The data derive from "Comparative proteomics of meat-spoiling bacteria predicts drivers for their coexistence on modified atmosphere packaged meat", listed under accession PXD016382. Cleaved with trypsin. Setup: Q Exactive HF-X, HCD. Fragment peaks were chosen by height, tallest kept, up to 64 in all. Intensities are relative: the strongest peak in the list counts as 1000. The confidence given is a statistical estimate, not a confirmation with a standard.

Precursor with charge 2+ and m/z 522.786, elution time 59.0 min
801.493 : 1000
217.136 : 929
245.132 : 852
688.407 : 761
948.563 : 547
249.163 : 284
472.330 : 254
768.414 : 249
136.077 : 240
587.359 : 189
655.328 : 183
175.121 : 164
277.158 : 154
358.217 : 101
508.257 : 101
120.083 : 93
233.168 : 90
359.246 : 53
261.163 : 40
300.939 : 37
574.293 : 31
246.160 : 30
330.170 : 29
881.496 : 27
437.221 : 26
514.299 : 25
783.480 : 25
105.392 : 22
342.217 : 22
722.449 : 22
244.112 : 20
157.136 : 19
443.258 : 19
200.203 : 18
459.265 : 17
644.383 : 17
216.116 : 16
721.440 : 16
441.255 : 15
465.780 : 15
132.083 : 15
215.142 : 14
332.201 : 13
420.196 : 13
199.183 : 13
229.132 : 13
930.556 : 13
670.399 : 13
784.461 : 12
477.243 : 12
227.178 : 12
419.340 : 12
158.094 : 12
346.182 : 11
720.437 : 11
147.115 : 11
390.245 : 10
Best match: YLLFAFDR
Est. probability: 99%
Also possible: -
Mods: none | Formula: C52H73N11O12 | Calculated monoisotopic mass: 1043.5440 Da | Intensity explained: 23% | Bond coverage: 6 of 7 | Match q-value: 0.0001 | Protein: NAD(P)/FAD-dependent oxidoreductase (RAK27_01100, A0AAW9JRN5) | Protein positions: 312-319 | Protein's organism: Carnobacterium maltaromaticum | Precursor neutral mass: 1043.557 Da
Peak labels:
mz,ion
120.083,imm F
136.077,imm Y
158.094,y1-NH3
175.121,y1
249.163,a2
277.158,b2
332.201,int(LFA)
390.245,b3
420.196,y3-NH3
437.221,y3
441.255,y7(2+)
508.257,y4
655.328,y5
768.414,y6
881.496,y7
Probably co-isolated: PFITDILAR [z=2] - b2 245.132, y2 246.160, b3 358.217, y3 359.246, b4 459.265, y4 472.330, b5 574.293, y5 587.359, y6 688.407, y7 801.493, y8 948.563